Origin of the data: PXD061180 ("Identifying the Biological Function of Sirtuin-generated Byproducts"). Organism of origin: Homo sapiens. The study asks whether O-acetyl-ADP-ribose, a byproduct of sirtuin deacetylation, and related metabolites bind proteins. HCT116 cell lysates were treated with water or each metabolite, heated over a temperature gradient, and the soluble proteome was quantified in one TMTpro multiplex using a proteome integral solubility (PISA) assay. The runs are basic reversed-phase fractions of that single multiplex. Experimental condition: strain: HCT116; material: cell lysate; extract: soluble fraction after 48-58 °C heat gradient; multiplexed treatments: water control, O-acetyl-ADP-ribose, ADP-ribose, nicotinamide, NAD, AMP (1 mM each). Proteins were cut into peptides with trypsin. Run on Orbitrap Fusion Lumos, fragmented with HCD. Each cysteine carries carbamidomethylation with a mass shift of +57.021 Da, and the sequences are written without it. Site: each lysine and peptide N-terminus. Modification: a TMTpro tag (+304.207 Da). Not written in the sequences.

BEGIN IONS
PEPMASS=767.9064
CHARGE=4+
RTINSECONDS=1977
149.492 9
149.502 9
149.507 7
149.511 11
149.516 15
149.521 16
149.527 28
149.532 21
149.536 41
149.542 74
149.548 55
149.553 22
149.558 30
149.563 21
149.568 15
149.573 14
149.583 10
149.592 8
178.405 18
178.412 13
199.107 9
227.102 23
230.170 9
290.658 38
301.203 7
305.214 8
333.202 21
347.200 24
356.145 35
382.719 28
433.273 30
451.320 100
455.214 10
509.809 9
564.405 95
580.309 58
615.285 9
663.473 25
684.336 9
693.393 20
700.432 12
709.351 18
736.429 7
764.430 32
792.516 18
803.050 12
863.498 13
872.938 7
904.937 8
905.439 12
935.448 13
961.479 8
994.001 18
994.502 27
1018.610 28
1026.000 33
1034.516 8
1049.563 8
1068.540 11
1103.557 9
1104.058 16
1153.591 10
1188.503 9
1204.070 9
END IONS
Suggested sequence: QM[Oxidation]IAVADENQNHHLEPEEVLK 99%
Monoisotopic mass: 3067.5894 Da | Precursor mass error: +2.3 ppm | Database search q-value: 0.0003 | Protein match: 45 kDa calcium-binding protein (SDF4, Q9BRK5) | Position in protein: 321-341 | Residues whose order the peaks leave open: A6-D7, E8-H13, P16-E17
Fragment annotation: intact tag 305.21, int(EPE) 356.15, b1 433.27, y1 451.32, int(PEEV) 455.21, y6^2 509.81, y2 564.41, b2 580.31, y3 663.47, b15^3 684.34, b3 693.39, b4-CH4SO 700.43, b4 764.43, y4 792.52, b5 863.50, b13^2 904.94, b13^2 isotope 905.44, b14^2 961.48, y6 1018.61, b15^2 1026.00, b7 1049.56, y16^2 1103.56, y16^2 isotope 1104.06